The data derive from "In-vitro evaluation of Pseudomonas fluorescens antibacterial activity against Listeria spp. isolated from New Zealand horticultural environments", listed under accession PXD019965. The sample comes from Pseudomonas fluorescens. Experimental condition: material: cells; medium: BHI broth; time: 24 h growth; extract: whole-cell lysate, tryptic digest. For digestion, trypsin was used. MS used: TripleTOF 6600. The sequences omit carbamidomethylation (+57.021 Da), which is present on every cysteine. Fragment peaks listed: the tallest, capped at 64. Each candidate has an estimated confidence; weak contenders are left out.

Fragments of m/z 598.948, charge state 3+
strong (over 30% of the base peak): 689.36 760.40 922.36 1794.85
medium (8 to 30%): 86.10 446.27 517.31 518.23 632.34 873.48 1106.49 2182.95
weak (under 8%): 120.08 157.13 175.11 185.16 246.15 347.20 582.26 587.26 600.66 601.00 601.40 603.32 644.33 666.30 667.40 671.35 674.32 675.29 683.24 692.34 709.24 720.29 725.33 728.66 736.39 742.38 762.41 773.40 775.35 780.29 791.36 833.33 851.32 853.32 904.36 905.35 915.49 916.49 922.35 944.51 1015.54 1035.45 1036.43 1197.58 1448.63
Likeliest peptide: AMSQMCAAAIAGDAVTAR
How sure: very high, 99%
Monoisotopic mass: 1793.8223 Da
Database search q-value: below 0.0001
From protein: 4-hydroxy-tetrahydrodipicolinate synthase (dapA_1, A0A5E6SRF8)
Position in protein: 213-230
Taxon: Pseudomonas fluorescens
Measured neutral mass: 1793.822 Da
Order not shown by the fragments: A1-C6, A17-R18
Fragment assignments: 86.10 -> imm. L/I, 246.15 -> y2, 347.20 -> y3, 446.27 -> y4, 517.31 -> y5, 632.34 -> y6, 671.35 -> y7-H2O, 689.36 -> y7, 709.24 -> b6, 742.38 -> y8-H2O, 760.40 -> y8, 780.29 -> b7, 851.32 -> b8, 873.48 -> y9, 922.36 -> b9, 944.51 -> y10, 1015.54 -> y11, 1035.45 -> b10, 1106.49 -> b11, 1448.63 -> b15